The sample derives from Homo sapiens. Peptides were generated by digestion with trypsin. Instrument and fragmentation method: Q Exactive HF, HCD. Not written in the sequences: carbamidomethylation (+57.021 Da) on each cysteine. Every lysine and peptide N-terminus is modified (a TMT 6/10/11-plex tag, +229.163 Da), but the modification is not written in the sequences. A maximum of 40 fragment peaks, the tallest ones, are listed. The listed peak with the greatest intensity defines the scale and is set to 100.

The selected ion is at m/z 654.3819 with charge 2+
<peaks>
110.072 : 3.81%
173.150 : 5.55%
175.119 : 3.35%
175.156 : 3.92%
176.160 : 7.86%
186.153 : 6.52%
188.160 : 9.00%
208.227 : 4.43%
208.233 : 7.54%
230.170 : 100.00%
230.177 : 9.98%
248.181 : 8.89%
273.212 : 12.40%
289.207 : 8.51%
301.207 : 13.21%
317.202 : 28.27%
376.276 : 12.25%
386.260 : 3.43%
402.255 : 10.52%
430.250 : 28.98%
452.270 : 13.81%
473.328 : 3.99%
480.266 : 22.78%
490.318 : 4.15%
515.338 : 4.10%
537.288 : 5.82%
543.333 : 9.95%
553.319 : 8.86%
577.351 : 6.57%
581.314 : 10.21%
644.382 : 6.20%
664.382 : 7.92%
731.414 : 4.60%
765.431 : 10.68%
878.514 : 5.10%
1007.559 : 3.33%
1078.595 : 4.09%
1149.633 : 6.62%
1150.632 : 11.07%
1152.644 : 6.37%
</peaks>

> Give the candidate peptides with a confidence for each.
AEITSSNK
Chance of being right: 99%

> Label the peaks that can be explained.
* 230.170 = cleaved tag
* 273.212 = a1
* 301.207 = b1
* 376.276 = y1
* 402.255 = a2
* 430.250 = b2
* 490.318 = y2
* 515.338 = a3
* 543.333 = b3
* 577.351 = y3
* 644.382 = b4
* 664.382 = y4
* 731.414 = b5
* 765.431 = y5
* 878.514 = y6
* 1007.559 = y7

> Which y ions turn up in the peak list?
y1, y2, y3, y4, y5, y6 and y7.

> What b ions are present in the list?
b1, b2, b3, b4 and b5.

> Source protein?
Leucine zipper transcription factor-like protein 1 (LZTFL1, Q9NQ48), residues 120 to 127.

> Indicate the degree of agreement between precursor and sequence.
The error is -0.4 ppm relative to the theoretical m/z of 654.3822.